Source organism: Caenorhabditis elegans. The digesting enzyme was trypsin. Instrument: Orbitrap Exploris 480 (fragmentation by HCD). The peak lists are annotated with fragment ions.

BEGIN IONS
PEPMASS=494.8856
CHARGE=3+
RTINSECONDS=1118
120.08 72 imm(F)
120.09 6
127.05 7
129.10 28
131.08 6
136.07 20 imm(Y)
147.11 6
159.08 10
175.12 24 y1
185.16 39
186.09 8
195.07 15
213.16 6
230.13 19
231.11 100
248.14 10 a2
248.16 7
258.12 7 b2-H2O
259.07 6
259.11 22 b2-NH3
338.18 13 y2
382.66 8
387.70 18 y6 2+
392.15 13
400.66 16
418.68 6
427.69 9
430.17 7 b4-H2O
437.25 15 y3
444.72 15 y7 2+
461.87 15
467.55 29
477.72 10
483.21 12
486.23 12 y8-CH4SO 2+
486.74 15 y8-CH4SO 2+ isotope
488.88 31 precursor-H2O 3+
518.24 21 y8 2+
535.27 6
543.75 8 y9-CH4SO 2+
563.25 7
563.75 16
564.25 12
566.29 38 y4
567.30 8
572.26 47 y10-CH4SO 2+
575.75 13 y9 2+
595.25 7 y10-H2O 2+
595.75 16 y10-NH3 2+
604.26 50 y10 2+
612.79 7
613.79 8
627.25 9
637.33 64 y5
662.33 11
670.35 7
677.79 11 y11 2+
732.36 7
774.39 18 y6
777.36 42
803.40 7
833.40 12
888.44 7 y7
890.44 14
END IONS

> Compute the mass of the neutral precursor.
The value is 1481.635 Da, the product of (m/z − 1.00728) and 3.

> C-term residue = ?
R = arginine.

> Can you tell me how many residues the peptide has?
Number of residues: 12.

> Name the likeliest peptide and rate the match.
  QFGDM[+15.9949]NHAEVYR (0.99)

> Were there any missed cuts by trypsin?
The peptide contains none.

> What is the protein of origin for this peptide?
Intron-binding protein aquarius (emb-4, Q9U1Q7), residues 372 to 383.